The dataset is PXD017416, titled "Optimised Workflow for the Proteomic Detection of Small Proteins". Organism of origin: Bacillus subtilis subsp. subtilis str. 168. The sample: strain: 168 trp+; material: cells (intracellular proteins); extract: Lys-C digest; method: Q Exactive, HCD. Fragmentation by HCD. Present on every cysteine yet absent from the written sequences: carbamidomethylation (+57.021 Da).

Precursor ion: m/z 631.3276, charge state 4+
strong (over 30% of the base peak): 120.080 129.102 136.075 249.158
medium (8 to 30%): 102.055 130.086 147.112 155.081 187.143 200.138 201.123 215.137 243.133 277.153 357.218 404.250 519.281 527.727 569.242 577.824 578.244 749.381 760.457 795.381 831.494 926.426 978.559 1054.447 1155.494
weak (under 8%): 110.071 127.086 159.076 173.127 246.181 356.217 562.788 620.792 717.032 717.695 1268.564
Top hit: IYPGENVGRGGDDTLFAKIDGTVK
Confidence: good
Other possibilities: none
Modifications: none; Share of listed intensity explained: 77%; Backbone bonds with an ion: 9 of 23; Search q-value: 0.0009; Protein match: Large ribosomal subunit protein bL27 (rpmA, P05657); Residues: 53-76; Order not shown by the fragments: I1-Y2, G4-L15, K18-I19, G21-T22
Explained peaks:
mz,ion
102.055,E immonium
120.080,F immonium
127.086,internal PG-CO
129.102,y1-H2O
130.086,y1-NH3
136.075,Y immonium
147.112,y1
155.081,internal PG
159.076,internal GT
173.127,internal TV-CO
187.143,internal TL-CO
200.138,internal AK
201.123,internal TV
215.137,internal TL
246.181,y2
249.158,a2
277.153,b2
404.250,y4
519.281,y5
717.032,y21^3
749.381,y22^3
760.457,y7
831.494,y8
978.559,y9